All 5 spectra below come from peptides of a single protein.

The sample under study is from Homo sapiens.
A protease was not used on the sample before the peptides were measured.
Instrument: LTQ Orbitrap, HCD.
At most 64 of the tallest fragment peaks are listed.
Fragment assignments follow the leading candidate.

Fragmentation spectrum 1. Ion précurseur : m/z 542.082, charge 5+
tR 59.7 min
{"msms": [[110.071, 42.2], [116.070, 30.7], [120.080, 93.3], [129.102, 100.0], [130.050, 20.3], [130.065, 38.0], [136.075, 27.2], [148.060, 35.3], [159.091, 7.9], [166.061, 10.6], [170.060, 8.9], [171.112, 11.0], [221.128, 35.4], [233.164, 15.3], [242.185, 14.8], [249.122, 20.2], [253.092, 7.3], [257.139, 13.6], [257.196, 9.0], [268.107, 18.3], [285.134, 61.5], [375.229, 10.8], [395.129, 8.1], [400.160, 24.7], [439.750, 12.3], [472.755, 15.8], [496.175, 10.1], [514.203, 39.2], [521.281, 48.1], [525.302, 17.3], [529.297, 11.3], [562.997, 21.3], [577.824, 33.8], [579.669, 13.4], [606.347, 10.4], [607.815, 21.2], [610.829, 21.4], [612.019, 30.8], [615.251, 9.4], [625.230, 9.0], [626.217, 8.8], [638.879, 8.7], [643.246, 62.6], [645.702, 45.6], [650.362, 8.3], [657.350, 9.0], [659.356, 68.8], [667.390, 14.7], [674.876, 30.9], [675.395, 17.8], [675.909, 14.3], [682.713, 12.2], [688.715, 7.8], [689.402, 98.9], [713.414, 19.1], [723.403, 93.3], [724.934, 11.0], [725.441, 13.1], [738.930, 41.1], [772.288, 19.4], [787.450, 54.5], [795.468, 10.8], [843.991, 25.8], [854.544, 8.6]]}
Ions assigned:
y1 +P: 116.07
y6 2+: 375.23
y7 2+ +E: 439.75
y8 2+ +Y: 521.28
y9 2+ +L: 577.82
y10 2+ +Y: 659.36
y11 2+ +K: 723.40
y12 2+ +K: 787.45
y12 3+: 525.30
y13 2+ +L: 843.99
y13 3+: 563.00
y14 3+ +F: 612.02
y15 3+ +T: 645.70
y16 3+ +E: 688.72
b2 +FH: 285.13
b3 +D: 400.16
b4 +N: 514.20
b5 +E: 643.25
b6 +E: 772.29
b5-H2O: 625.23
b5-NH3: 626.22
a2: 257.14
a5: 615.25
int(TF-CO): 221.13
int(LK): 242.19
int(TF): 249.12
int(HD): 253.09
int(KK): 257.20
int(HDNE): 496.18
immonium H: 110.07
immonium F: 120.08
immonium Y: 136.08
Peptide matches:
  FHDNEETFLKKYLYEIARRHP: almost certain

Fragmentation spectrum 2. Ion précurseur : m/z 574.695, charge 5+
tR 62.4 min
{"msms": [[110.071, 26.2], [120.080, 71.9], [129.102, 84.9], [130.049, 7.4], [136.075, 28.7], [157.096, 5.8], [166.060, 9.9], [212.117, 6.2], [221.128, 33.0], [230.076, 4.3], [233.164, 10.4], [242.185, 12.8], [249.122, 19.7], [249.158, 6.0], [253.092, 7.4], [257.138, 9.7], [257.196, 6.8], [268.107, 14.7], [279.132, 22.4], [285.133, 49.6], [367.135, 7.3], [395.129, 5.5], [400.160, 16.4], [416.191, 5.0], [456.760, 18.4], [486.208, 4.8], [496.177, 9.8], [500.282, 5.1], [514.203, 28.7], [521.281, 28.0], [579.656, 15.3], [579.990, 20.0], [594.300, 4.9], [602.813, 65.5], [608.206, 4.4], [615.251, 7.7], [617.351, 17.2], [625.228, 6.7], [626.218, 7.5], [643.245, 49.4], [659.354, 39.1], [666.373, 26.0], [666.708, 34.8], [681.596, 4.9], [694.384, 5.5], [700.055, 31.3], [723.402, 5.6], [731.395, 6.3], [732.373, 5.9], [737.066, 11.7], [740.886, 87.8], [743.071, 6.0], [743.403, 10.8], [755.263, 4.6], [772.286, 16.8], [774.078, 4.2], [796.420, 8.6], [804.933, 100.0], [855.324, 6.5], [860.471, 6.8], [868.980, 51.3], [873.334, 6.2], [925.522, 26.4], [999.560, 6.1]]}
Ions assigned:
y2 +PY: 279.13
y3 +H: 416.19
y7 2+: 456.76
y8 2+ +E: 521.28
y9 2+ +Y: 602.81
y10 2+ +L: 659.35
y11 2+ +Y: 740.89
y12 2+ +K: 804.93
y13 2+ +K: 868.98
y13 3+: 579.66
y14 2+ +L: 925.52
y14 3+: 617.35
y15 3+ +F: 666.37
y16 3+ +T: 700.06
y17 3+ +E: 743.07
b2 +FH: 285.13
b3 +D: 400.16
b4 +N: 514.20
b5 +E: 643.25
b6 +E: 772.29
b7 +T: 873.33
y9-NH3 2+: 594.30
y11-NH3 2+: 732.37
y12-NH3 2+: 796.42
y13-NH3 2+: 860.47
b5-H2O: 625.23
b5-NH3: 626.22
b6-NH3: 755.26
b7-H2O: 855.32
a2: 257.14
a4: 486.21
a5: 615.25
int(TF-CO): 221.13
int(DN): 230.08
int(LK): 242.19
int(TF): 249.12
int(HD): 253.09
int(KK): 257.20
int(HDN): 367.14
int(HDNE): 496.18
immonium H: 110.07
immonium F: 120.08
immonium Y: 136.08
y13 3+ 13C: 579.99
y15 3+ 13C: 666.71
y17 3+ 13C: 743.40
Peptide matches:
  FHDNEETFLKKYLYEIARRHPY: almost certain

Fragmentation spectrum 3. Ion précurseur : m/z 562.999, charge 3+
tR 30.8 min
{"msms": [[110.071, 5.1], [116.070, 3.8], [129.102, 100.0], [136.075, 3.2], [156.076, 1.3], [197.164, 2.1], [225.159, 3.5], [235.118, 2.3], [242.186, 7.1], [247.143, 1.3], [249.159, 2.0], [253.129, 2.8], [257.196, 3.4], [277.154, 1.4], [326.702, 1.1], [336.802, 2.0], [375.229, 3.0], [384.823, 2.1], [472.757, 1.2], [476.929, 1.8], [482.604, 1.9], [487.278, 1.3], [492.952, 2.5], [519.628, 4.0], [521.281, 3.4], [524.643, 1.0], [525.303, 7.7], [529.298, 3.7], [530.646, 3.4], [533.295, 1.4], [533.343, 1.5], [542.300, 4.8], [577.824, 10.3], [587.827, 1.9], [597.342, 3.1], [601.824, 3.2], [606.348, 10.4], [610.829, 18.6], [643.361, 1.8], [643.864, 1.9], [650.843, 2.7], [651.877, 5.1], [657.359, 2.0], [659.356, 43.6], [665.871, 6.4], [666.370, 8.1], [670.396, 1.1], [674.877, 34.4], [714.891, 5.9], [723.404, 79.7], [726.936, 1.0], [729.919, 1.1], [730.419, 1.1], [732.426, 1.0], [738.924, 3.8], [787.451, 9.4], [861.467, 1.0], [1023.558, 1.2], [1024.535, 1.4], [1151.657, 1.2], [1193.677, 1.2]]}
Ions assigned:
y1 +P: 116.07
y2 +H: 253.13
y6 2+: 375.23
y8 2+ +YE: 521.28
y9 2+ +L: 577.82
y10 2+ +Y: 659.36
y11 2+ +K: 723.40
y11 3+: 482.60
y12 2+ +K: 787.45
y12 3+: 525.30
b2 +LK: 242.19
b4 +KY: 533.34
y2-H2O: 235.12
y6-NH3: 732.43
y7-NH3: 861.47
y8-NH3: 1024.54
y10-NH3 2+: 650.84
y11-NH3 2+: 714.89
b2-NH3: 225.16
int(YL-CO): 249.16
int(KK): 257.20
int(YL): 277.15
immonium H: 110.07
immonium Y: 136.08
Peptide matches:
  LKKYLYEIARRHP: almost certain

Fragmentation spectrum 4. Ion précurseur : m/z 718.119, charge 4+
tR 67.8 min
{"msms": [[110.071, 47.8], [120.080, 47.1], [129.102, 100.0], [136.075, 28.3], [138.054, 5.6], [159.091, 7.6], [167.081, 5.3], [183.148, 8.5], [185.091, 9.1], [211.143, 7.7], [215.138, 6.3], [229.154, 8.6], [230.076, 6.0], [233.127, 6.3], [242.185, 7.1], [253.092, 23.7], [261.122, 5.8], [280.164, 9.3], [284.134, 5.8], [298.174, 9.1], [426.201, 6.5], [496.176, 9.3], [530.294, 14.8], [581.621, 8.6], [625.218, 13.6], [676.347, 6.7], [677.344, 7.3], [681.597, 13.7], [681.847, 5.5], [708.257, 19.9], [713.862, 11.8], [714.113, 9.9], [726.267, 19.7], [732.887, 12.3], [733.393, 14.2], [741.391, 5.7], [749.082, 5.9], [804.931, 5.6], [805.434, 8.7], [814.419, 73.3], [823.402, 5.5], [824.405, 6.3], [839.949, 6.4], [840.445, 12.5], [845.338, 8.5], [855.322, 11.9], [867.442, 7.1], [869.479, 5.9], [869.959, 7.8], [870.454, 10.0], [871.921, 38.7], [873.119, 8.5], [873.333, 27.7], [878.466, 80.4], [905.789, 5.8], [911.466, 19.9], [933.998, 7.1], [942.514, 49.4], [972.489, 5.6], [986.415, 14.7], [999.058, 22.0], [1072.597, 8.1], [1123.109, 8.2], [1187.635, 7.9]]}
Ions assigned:
y3 +PYF: 426.20
y8 2+: 530.29
y10 2+ +YE: 676.35
y11 2+ +L: 732.89
y12 2+ +Y: 814.42
y13 2+ +K: 878.47
y14 2+ +K: 942.51
y15 2+ +L: 999.06
y16 2+ +F: 1072.60
y17 2+ +T: 1123.11
y17 3+: 749.08
y18 2+ +E: 1187.64
y20 3+ +NE: 873.12
y21 3+ +D: 911.47
b2 +HD: 253.09
b4 +NE: 496.18
b5 +E: 625.22
b6 +T: 726.27
b7 +F: 873.33
b8 +L: 986.42
y13-NH3 2+: 869.96
y14-NH3 2+: 934.00
b6-H2O: 708.26
b7-H2O: 855.32
a7: 845.34
prec-NH3 4+: 713.86
int(DN): 230.08
int(PY-CO): 233.13
int(LK): 242.19
int(PY): 261.12
immonium H: 110.07
immonium F: 120.08
immonium Y: 136.08
prec-NH3 4+ 13C: 714.11
y11 2+ 13C: 733.39
y13-NH3 2+ 13C: 870.45
Peptide matches:
  HDNEETFLKKYLYEIARRHPYF: almost certain

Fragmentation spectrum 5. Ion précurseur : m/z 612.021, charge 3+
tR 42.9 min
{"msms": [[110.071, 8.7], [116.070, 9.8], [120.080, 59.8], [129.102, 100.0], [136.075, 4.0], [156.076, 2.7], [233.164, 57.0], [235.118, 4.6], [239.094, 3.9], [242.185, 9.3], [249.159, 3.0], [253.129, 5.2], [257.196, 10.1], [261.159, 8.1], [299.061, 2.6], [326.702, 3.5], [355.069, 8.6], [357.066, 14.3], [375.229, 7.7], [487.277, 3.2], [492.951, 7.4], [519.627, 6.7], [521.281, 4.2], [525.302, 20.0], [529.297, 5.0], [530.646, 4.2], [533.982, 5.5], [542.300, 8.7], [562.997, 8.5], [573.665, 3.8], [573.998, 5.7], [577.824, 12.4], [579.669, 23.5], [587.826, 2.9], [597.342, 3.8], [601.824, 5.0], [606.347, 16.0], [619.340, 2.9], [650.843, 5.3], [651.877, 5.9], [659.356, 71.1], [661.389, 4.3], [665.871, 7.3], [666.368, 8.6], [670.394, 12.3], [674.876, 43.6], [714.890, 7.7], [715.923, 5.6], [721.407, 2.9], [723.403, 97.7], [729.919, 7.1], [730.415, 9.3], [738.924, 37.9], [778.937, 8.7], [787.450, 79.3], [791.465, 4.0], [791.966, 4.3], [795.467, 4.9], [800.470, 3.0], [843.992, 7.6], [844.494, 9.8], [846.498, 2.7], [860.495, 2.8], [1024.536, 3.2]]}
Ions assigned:
y1 +P: 116.07
y2 +H: 253.13
y6 2+: 375.23
y8 2+ +YE: 521.28
y9 2+ +L: 577.82
y10 2+ +Y: 659.36
y11 2+ +K: 723.40
y12 2+ +K: 787.45
y12 3+: 525.30
y13 2+ +L: 843.99
y13 3+: 563.00
b2 +FL: 261.16
b12 2+: 791.47
y2-H2O: 235.12
y5-NH3: 619.34
y8-NH3: 1024.54
y10-NH3 2+: 650.84
y11-NH3 2+: 714.89
y12-NH3 2+: 778.94
a2: 233.16
prec-NH3 3+: 606.35
int(LK): 242.19
int(KK): 257.20
immonium H: 110.07
immonium F: 120.08
immonium Y: 136.08
b12 2+ 13C: 791.97
y13 2+ 13C: 844.49
Peptide matches:
  FLKKYLYEIARRHP: almost certain

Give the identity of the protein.
Albumin (ALB, P02768).

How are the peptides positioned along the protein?
FHDNEETFLKKYLYEIARRHP (151-171), FHDNEETFLKKYLYEIARRHPY (151-172), HDNEETFLKKYLYEIARRHPYF (152-173), FLKKYLYEIARRHP (158-171), LKKYLYEIARRHP (159-171).

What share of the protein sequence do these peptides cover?
4% of the protein: 23 of 609 residues.